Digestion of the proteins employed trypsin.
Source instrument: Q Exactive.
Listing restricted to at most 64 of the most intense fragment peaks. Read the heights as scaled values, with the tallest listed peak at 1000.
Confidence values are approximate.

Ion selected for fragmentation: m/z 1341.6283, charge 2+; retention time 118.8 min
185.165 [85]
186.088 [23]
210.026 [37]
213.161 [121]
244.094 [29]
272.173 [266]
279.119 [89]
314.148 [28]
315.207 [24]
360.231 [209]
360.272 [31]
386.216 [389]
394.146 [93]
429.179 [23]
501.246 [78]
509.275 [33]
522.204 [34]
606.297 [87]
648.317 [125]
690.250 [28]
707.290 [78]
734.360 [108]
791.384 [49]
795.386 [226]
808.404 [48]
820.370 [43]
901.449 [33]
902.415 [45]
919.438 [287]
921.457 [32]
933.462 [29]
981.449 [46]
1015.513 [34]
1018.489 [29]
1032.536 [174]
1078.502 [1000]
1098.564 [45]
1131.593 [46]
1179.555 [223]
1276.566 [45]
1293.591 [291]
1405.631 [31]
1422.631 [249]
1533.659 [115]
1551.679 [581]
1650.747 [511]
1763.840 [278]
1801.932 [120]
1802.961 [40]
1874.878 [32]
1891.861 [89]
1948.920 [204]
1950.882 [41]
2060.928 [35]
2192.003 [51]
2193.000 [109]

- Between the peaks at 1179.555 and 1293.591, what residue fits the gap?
  The gap is 114.036, which matches asparagine (N), residue mass 114.043.

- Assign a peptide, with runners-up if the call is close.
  {"VIFMDQGQIVEENTPGEFFDNPR": 0.99}

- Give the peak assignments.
  y9 1078.50
y13 1551.68
y14 1650.75
y3 386.22
y11 1293.59
b8 919.44
y15 1763.84
y2 272.17
y12 1422.63
y6 795.39
y10 1179.56
b3 360.23
y17 1948.92
b9 1032.54
y5 648.32
b2 213.16
y13-H2O 1533.66
y19 M+1 2193.00
b6 734.36
int. FMD 394.15
int. FM 279.12
b5 606.30
a2 185.17
y4 501.25
y19 2192.00
b7 791.38
y8 981.45
b10 1131.59
b8-NH3 902.42
y11-NH3 1276.57
int. FMDQ 522.20
b9-NH3 1015.51
y16-NH3 1874.88
y12-NH3 1405.63
int. DQ 244.09
int. QGQ 314.15
int. DQGQ 429.18
int. QG 186.09